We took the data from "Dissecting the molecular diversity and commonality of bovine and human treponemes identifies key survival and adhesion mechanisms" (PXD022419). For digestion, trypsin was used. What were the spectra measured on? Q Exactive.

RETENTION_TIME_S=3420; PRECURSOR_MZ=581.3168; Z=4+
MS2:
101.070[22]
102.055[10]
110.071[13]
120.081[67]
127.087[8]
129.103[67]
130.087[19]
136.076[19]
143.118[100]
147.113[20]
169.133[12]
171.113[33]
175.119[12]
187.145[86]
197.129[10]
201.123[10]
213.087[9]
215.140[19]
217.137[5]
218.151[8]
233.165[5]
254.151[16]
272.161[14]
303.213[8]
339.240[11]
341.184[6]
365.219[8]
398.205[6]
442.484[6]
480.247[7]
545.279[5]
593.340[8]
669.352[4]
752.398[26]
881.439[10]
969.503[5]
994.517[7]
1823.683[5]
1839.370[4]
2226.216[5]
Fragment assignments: [(143.12, "a2+"), (187.15, "internal-LT-CO"), (129.10, "y1-H2O+"), (120.08, "F immonium"), (171.11, "b2+"), (752.40, "y7+"), (101.07, "Q immonium"), (147.11, "y1+"), (215.14, "internal-LT"), (130.09, "y1-NH3+"), (254.15, "b3-H2O+"), (272.16, "b3+"), (102.06, "E immonium"), (197.13, "internal-LT-H2O"), (881.44, "y8+"), (201.12, "y2-NH3+"), (213.09, "internal-PD"), (218.15, "y2+"), (365.22, "y3+"), (994.52, "y9+"), (480.25, "y4+"), (341.18, "internal-PDK"), (398.21, "internal-GPDK"), (969.50, "y18++")]
Putative peptide: GLTIFGPDKISAQLEGSKDFAK
Conf.: probable
Mods: none; Monoisotopic mass: 2321.2267 Da; Backbone bonds with an ion: 10 of 21; Protein match: Phosphoribosylamine--glycine ligase (purD, A0A0B7GZP3); Location: 86-107; Neutral mass: 2321.238 Da; Order not fixed by the main ion series: G1-L2, F5-Q13, G16-K18